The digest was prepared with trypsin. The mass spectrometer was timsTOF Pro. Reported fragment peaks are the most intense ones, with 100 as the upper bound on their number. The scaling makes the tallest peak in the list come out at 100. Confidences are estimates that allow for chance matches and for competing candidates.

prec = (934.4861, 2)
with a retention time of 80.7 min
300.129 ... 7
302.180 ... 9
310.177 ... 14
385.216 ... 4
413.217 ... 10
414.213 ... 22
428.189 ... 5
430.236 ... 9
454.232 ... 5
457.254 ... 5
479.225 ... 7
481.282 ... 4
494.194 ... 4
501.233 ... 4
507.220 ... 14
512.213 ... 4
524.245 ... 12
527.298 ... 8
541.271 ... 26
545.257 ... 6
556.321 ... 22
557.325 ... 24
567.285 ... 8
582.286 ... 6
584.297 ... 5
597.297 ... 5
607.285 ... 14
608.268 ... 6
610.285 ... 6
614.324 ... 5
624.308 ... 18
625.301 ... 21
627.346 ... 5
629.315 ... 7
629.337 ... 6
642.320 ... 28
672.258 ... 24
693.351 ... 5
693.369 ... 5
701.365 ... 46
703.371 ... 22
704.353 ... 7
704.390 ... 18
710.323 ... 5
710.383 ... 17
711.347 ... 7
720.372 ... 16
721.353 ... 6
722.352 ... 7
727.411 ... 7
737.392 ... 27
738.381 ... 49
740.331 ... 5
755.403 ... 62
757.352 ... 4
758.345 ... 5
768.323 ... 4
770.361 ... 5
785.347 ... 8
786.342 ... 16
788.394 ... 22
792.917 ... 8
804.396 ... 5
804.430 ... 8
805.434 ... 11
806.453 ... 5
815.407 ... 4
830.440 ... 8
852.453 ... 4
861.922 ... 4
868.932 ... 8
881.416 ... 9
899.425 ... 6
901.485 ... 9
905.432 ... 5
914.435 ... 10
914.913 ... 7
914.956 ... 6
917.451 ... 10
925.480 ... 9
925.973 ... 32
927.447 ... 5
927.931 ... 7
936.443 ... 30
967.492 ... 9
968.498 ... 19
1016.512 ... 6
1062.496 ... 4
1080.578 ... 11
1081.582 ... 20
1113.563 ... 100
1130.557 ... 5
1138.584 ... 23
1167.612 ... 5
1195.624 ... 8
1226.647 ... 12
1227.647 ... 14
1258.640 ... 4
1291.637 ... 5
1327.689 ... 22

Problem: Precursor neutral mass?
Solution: Take the m/z, subtract 1.00728, multiply what remains by 2, and you get 1866.958 Da.

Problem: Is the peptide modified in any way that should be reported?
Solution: None to report.

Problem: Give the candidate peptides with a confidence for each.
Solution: IGNQQTLPDLSPFFYK
Confidence in the match: 0.99

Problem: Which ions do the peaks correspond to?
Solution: 310.177 y2 +YK | 701.365 y5 +PFF | 788.394 y6 +S | 901.485 y7 +L | 1016.512 y8 +D | 1113.563 y9 +P | 1226.647 y10 +L | 1327.689 y11 +T | 413.217 b4 | 541.271 b5 +Q | 642.320 b6 +T | 755.403 b7 +L | 852.453 b8 +P | 967.492 b9 +D | 1080.578 b10 +L | 1167.612 b11 +S | 868.932 y15-H2O++ | 524.245 b5-NH3 | 624.308 b6-H2O | 625.301 b6-NH3 | 737.392 b7-H2O | 738.381 b7-NH3 | 614.324 a6 | 727.411 a7 | 925.480 parent-H2O++ | 925.973 parent-NH3++ | 300.129 int(GNQ) | 428.189 int(GNQQ) | 1227.647 y10 13C

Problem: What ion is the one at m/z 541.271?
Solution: mz=541.271; ion=b5; description=the first 5 residues (IGNQQ), charge 1+